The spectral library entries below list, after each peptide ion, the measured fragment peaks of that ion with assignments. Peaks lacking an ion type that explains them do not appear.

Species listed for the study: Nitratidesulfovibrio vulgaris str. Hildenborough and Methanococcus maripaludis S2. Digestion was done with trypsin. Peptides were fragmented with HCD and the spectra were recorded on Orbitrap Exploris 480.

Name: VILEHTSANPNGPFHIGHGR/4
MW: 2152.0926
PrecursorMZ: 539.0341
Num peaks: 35
110.072 47 immonium H
171.113 22 internal-IG
175.120 16 y1
185.166 100 a2
212.104 10 internal-NP
213.161 28 b2
232.142 9 y2
239.115 8 internal-HT
267.110 11 internal-EH
338.687 14 y6^2
380.195 17 internal-LEH
396.874 32 y11^3
426.224 60 y4
460.748 19 y8^2
481.245 9 internal-LEHT
489.259 48 y9^2
546.279 29 y10^2
566.947 32 y16^3
586.294 20 y11-NH3^2
594.807 79 y11^2
647.657 24 y18^3
651.824 9 y12^2
676.370 23 y6
685.355 14 y19^3
722.352 11 y14-NH3^2
730.865 21 y14^2
772.875 14 y15-NH3^2
781.389 29 y15^2
823.441 9 y7
833.450 13 b8-H2O
849.916 10 y16^2
851.463 11 b8
920.488 16 y8
965.509 19 b9
977.514 20 y9
Match confidence: 99%

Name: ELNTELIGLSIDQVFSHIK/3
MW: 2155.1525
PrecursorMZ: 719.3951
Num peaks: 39
102.055 13 a1
120.081 16 immonium F
129.102 26 y1-H2O
147.113 13 y1
171.114 12 internal-IG
173.129 16 internal-LS-CO
199.180 13 internal-LI-CO
201.124 13 internal-LS
207.113 54 internal-FS-CO
215.140 100 a2
216.099 30 internal-NT
225.124 21 b2-H2O
227.175 10 internal-LI
231.100 18 internal-TE
235.108 10 internal-FS
243.134 27 b2
260.198 13 y2
284.200 10 internal-LIG
339.167 33 b3-H2O
344.184 16 internal-TEL
345.143 15 internal-NTE
357.174 13 b3
440.212 26 b4-H2O
458.227 24 b4
484.289 20 y4
569.255 12 b5-H2O
631.353 47 y5
672.370 19 y12^2
728.911 12 y13^2
785.459 11 y14^2
841.466 16 y7-NH3
858.491 22 y7
973.513 39 y8
974.513 48 y8 13C
1086.599 20 y9
1087.603 22 y9 13C
1173.630 40 y10
1174.630 51 y10 13C
1343.738 25 y12
Match confidence: 99%

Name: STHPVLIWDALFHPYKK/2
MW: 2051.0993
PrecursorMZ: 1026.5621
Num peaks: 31
110.072 70 immonium H
120.081 12 immonium F
129.103 29 y1-H2O
136.076 10 immonium Y
197.129 9 internal-PV
235.120 13 internal-HP
308.137 34 b3-H2O
310.215 15 internal-PVL
326.147 100 b3
389.219 9 internal-PYK
522.268 29 b5
535.326 66 y4
635.355 41 b6
672.395 17 y5
748.441 31 b7
819.458 13 y6
863.990 39 y14^2
923.517 23 y15-H2O^2
932.529 31 y7
1003.570 28 y8
1017.546 49 precursor-H2O^2
1049.536 13 b9
1118.602 17 y9
1120.569 9 b10
1233.661 10 b11
1304.685 51 y10
1380.720 14 b12
1417.771 38 y11
1517.807 18 b13
1530.853 19 y12
1726.980 75 y14
Match confidence: 99%

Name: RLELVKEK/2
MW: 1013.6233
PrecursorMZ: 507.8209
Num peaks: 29
101.107 3 immonium K
102.055 5 immonium E
129.102 88 y1-H2O
130.086 22 y1-NH3
147.113 41 y1
228.171 2 internal-VK
258.145 39 y2-H2O
270.193 2 b2
276.156 33 y2
386.241 4 y3-H2O
399.236 11 b3
404.251 15 y3
425.762 24 b7-H2O^2
434.767 45 b7^2
484.325 3 a4
495.295 4 b4-NH3
498.815 58 precursor-H2O^2
503.324 3 y4
512.320 19 b4
583.395 23 a5
594.360 4 b5-NH3
611.389 72 b5
616.404 3 y5
722.457 11 b6-NH3
739.484 100 b6
745.444 2 y6
840.531 18 a7
858.537 4 y7
868.527 63 b7
Match confidence: 99%

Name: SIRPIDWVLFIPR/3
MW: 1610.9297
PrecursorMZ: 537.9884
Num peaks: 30
112.088 2 immonium R-NH3
120.081 11 immonium F
159.092 26 immonium W
173.130 6 a2
175.120 7 y1
185.166 3 internal-VL-CO
201.125 2 b2
213.161 1 internal-VL
233.166 11 internal-LF-CO
255.146 17 y2-NH3
261.161 6 internal-LF
272.173 19 y2
302.115 2 internal-DW
323.209 3 y5^2
326.173 2 internal-PID
357.225 7 b3
385.258 24 y3
434.741 8 b7^2
482.274 2 internal-RPID
484.276 3 b8^2
532.327 76 y4
567.364 5 b5
645.411 100 y5
682.392 68 b6
744.479 11 y6
840.474 4 a7
868.472 57 b7
939.541 11 a8
967.543 32 b8
1080.633 4 b9
Match confidence: 99%

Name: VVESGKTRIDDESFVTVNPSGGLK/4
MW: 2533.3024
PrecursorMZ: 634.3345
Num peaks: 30
120.081 41 immonium F
129.103 47 y1-H2O
147.113 9 y1
171.150 43 a2
173.129 16 internal-VT-CO
183.112 6 internal-VT-H2O
199.145 34 b2
201.123 13 internal-VT
214.118 7 internal-VN
279.666 18 y6^2
328.186 10 b3
374.241 11 y4
412.220 9 internal-TVNP
461.272 13 y5
558.326 100 y6
588.633 9 b16^3
600.822 8 b11^2
655.341 9 y7-NH3
665.337 11 b12^2
672.368 88 y7
699.846 21 b13-H2O^2
708.853 43 b13^2
771.441 23 y8
773.387 21 b14-H2O^2
773.876 16 b14-NH3^2
782.389 64 b14^2
831.923 26 b15^2
872.486 37 y9
873.448 55 b16-H2O^2
882.446 16 b16^2
Match confidence: 99%